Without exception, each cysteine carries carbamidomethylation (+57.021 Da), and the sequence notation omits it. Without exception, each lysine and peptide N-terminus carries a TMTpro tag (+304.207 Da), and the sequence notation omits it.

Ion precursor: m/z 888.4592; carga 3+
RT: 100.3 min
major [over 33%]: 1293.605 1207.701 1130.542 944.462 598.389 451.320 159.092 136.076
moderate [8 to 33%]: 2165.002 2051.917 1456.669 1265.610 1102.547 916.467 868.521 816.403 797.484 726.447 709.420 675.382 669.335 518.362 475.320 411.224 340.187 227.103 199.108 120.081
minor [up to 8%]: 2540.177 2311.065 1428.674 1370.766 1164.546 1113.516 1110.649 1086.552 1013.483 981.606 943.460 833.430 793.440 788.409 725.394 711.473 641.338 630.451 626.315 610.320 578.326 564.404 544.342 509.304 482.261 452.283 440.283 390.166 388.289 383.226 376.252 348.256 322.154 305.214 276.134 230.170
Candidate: FGCFQWYYPELAAQFK
Confidence in the match: 0.99
Mods: only the fixed ones | Elemental formula: C117[13C]14H181N23[15N]4O30S | Monoisotopic mass: 2662.3539 Da | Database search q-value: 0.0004 | Measured neutral mass: 2662.356 Da
Fragment annotation:
ion	m/z
imm. F	120.081
imm. Y	136.076
imm. W	159.092
int PE-CO	199.108
int PE	227.103
int FQ	276.134
whole tag	305.214
int PEL	340.187
int YPE	390.166
int PELA	411.224
y1	451.320
b1	452.283
int PELAA	482.261
b2	509.304
y2	598.389
int PELAAQ	610.320
a3	641.338
b3	669.335
y3-NH3	709.420
y3	726.447
a4	788.409
y4	797.484
b4	816.403
y5	868.521
a5	916.467
b5	944.462
y6	981.606
a6	1102.547
y7	1110.649
b6-NH3	1113.516
b6	1130.542
y8	1207.701
a7	1265.610
b7	1293.605
y9	1370.766
a8	1428.674
b8	1456.669

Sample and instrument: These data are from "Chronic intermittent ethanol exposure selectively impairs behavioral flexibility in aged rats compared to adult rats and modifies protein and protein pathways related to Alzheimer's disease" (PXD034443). The sample originates from Rattus norvegicus. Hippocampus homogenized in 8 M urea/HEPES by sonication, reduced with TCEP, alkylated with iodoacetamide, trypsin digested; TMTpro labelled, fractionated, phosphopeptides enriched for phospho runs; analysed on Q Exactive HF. Recorded for this sample: material: hippocampus; time: young adult (8 weeks old at start); tmt mix: ethanol gavage and water gavage rats; fraction: 20. Enzymatic digestion was performed using trypsin. Measured on Q Exactive HF.